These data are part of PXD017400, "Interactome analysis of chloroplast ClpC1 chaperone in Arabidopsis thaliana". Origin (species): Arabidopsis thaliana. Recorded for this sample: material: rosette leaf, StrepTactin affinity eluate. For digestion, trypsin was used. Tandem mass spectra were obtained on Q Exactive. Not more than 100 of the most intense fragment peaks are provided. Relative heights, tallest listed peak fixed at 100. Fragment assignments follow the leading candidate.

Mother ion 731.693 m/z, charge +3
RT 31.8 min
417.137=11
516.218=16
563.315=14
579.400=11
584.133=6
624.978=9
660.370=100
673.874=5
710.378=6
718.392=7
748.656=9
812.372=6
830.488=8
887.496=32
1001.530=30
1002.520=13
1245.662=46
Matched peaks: y5 = 563.315 | y6 = 660.370 | y9 = 887.496 | y10 = 1001.530 | y12 = 1245.662 | b5-H2O = 516.218
Interpretation: DMSTVQNATPFNGVAPSTTVR (90%)
Mods: none | Chemical formula: C92H149N27O33S | Share of listed intensity explained: 72% | Backbone bonds with an ion: 5 of 20 | Neutral mass: 2192.057 Da | Order not shown by the fragments: D1-T9, P10-F11, G13-A15, S17-R21